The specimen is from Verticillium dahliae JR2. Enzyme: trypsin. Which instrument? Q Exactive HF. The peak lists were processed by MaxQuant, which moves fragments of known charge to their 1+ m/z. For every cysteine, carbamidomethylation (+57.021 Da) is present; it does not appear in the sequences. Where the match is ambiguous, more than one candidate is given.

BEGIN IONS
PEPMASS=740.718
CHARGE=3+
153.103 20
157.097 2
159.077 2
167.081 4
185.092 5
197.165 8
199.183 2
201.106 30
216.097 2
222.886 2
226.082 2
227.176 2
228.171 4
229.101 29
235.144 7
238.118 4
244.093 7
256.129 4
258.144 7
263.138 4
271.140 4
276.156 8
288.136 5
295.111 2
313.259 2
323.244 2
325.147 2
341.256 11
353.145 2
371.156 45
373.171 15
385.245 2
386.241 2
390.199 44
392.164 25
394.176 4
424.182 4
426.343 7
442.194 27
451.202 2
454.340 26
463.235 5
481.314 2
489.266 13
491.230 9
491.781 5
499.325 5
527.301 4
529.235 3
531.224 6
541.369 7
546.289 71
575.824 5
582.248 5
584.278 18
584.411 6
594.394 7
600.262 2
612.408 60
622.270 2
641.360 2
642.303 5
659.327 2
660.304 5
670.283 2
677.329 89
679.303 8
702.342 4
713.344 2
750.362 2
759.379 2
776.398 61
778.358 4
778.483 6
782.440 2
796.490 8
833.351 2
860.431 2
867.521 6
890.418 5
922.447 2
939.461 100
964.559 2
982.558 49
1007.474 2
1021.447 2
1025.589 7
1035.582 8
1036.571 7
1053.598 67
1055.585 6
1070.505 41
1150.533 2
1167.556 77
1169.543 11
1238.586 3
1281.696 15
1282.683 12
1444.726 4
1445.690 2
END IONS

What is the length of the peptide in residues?
The peptide is 21 residues long.

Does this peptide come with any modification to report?
None.

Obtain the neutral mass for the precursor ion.
2219.132 Da. Working: subtract the proton mass 1.00728 from the m/z, then multiply by 3.

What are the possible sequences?
1. KVIISAPSADAPMYVMGVNEK - firm

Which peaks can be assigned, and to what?
- int. GV, 157.097
- int. SA, 159.077
- int. PS-H2O, 167.081
- int. PS, 185.092
- int. II-CO, 199.183
- int. PM-CO, 201.106
- int. NE-CO, 216.097
- int. NE-H2O, 226.082
- int. II, 227.176
- b2, 228.171
- int. PM, 229.101
- int. YV-CO, 235.144
- int. SAP-H2O, 238.118
- int. NE, 244.093
- int. SAP, 256.129
- y2-H2O, 258.144
- int. YV, 263.138
- int. GVN, 271.140
- y2, 276.156
- int. VMG, 288.136
- int. MY, 295.111
- a3, 313.259
- b3-H2O, 323.244
- b3, 341.256
- int. PSAD, 371.156
- y3-NH3, 373.171
- int. IISA, 385.245
- y3, 390.199
- int. PMY, 392.164
- a4, 426.343
- int. PSADA, 442.194
- int. YVMG, 451.202
- b4, 454.340
- y4, 489.266
- int. PMYV, 491.230
- b10 2+, 491.781
- b11 2+, 527.301
- b5, 541.369
- y5, 546.289
- b12 2+, 575.824
- y10 2+, 584.278
- a6, 584.411
- b6-H2O, 594.394
- b6, 612.408
- int. PMYVM, 622.270
- y6-H2O, 659.327
- y6-NH3, 660.304
- y6, 677.329
- y7-NH3, 759.379
- y7, 776.398
- b8-H2O, 778.483
- b8, 796.490
- b9, 867.521
- y8-NH3, 922.447
- y8, 939.461
- b10-H2O, 964.559
- b10, 982.558
- b11-H2O, 1035.582
- b11-NH3, 1036.571
- b11, 1053.598
- y9, 1070.505
- y10-NH3, 1150.533
- y10, 1167.556
- y11, 1238.586
- b13, 1281.696